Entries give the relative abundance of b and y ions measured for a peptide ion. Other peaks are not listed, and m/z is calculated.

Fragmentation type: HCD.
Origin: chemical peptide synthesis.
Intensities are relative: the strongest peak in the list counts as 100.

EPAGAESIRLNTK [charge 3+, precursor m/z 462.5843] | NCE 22
147.113 [1] y1
227.103 [1] b2
248.160 [1] y2
316.198 [1] y5++
372.740 [1] y6++
416.256 [8] y7++
475.287 [1] y4
480.777 [37] y8++
516.296 [23] y9++
544.807 [71] y10++
580.325 [100] y11++
628.852 [1] y12++
631.389 [1] y5
831.505 [1] y7

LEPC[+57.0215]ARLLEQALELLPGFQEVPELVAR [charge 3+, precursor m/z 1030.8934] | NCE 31
175.119 [2] y1
243.134 [13] b2
246.156 [3] y2
340.187 [2] b3
342.706 [1] y6++
345.224 [2] y3
458.309 [3] y4
587.351 [1] y5
605.816 [7] b10++
641.335 [67] b11++
671.362 [46] y12++
684.404 [28] y6
697.877 [25] b12++
727.356 [2] b6
727.904 [6] y13++
762.398 [37] b13++
783.472 [9] y7
818.940 [9] b14++
840.440 [5] b7
875.482 [1] b15++
912.515 [10] y8
953.524 [6] b8
1040.573 [8] y9
1082.566 [4] b9
1187.642 [3] y10
1210.625 [3] b10
1244.663 [6] y11
1281.662 [9] b11
1341.716 [100] y12
1394.746 [4] b12
1424.773 [2] y25++
1454.800 [5] y13
1523.789 [4] b13
1567.884 [1] y14
1636.873 [4] b14
1749.957 [11] b15

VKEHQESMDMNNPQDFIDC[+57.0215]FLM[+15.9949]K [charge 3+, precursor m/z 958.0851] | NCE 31
147.113 [25] y1
228.171 [7] b2
294.148 [72] y2
357.213 [8] b3
407.232 [28] y3
494.272 [18] b4
542.740 [44] b9++
554.301 [20] y4
608.260 [19] b10++
622.331 [21] b5
665.282 [31] b11++
714.331 [60] y5
715.328 [100] y11++
722.303 [35] b12++
751.373 [32] b6
770.830 [8] b13++
829.358 [86] y6
829.371 [86] y13++
838.405 [14] b7
942.442 [53] y7
965.907 [10] b16++
969.446 [21] b8
1084.473 [57] b9
1089.511 [39] y8
1204.538 [69] y9
1215.513 [23] b10
1329.556 [40] b11
1332.596 [14] y10
1429.649 [46] y11
1443.599 [78] b12
1543.692 [7] y12

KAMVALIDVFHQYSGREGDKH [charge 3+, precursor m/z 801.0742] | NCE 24
156.077 [15] y1
200.139 [2] b2
284.172 [3] y2
331.180 [1] b3
430.248 [2] b4
501.285 [1] b5
613.342 [1] b11++
614.369 [1] b6
657.303 [1] y11++
677.371 [1] b12++
727.453 [1] b7
780.371 [2] y13++
802.419 [100] b14++
837.885 [1] y14++
885.417 [1] y8
894.427 [2] y15++
950.969 [1] y16++
986.487 [2] y17++
1036.021 [1] y18++
1137.060 [1] y20++

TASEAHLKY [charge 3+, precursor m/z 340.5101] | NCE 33
173.092 [43] b2
182.081 [100] y1
280.663 [22] y4++
310.176 [75] y2
316.182 [18] y5++
380.703 [8] y6++
423.260 [37] y3
424.219 [23] y7++
459.738 [4] y8++
560.319 [38] y4
631.356 [40] y5
760.399 [15] y6
847.431 [14] y7

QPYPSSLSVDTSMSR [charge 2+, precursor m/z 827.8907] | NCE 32
175.119 [18] y1
226.119 [12] b2
262.151 [8] y2
389.182 [30] b3
393.191 [5] y3
480.223 [9] y4
581.271 [67] y5
633.803 [34] y12++
696.298 [35] y6
715.335 [11] y13++
795.367 [25] y7
882.399 [100] y8
995.483 [30] y9
1082.515 [38] y10
1169.547 [34] y11
1266.599 [76] y12
1429.663 [33] y13

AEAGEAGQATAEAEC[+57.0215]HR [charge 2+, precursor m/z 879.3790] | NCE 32
175.119 [20] y1
201.087 [41] b2
272.124 [15] b3
312.178 [12] y2
329.146 [27] b4
458.188 [18] b5
472.209 [26] y3
522.730 [3] y9++
529.225 [12] b6
586.247 [7] b7
586.759 [3] y10++
601.251 [19] y4
615.270 [12] y11++
650.789 [16] y12++
672.288 [45] y5
714.305 [10] b8
715.310 [7] y13++
743.821 [13] y14++
779.339 [19] y15++
785.342 [5] b9
801.331 [38] y6
872.368 [52] y7
886.390 [3] b10
957.427 [2] b11
973.416 [86] y8
1044.453 [95] y9
1086.470 [2] b12
1172.511 [30] y10
1229.533 [100] y11
1300.570 [59] y12
1429.612 [6] y13
1486.634 [9] y14
1557.671 [7] y15

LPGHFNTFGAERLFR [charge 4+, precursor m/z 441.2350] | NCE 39
175.119 [49] y1
203.116 [2] b4++
211.144 [2] b2
296.190 [18] y4++
322.187 [10] y2
360.711 [4] y5++
396.230 [6] y6++
405.224 [2] b4
424.741 [52] y7++
435.271 [15] y3
498.275 [33] y8++
498.925 [27] y12+++
517.932 [5] y13+++
548.799 [28] y9++
550.283 [3] y14+++
552.293 [1] b5
591.373 [4] y4
605.820 [60] y10++
679.354 [100] y11++
720.415 [1] y5
747.884 [6] y12++
767.383 [1] b7
776.394 [16] y13++
791.452 [1] y6
848.474 [4] y7
995.542 [2] y8
1096.590 [1] y9
1210.633 [2] y10

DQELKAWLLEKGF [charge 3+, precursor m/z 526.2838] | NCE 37
166.086 [30] y1
223.108 [15] y2
244.093 [52] b2
297.168 [11] y5++
351.203 [100] y3
373.135 [30] b3
480.245 [52] y4
482.269 [7] y8++
486.219 [9] b4
546.316 [14] y9++
593.329 [58] y5
602.858 [4] y10++
614.314 [5] b5
685.352 [20] b6
706.413 [23] y6
871.431 [10] b7
892.493 [10] y7
963.530 [9] y8
984.515 [3] b8
1091.625 [3] y9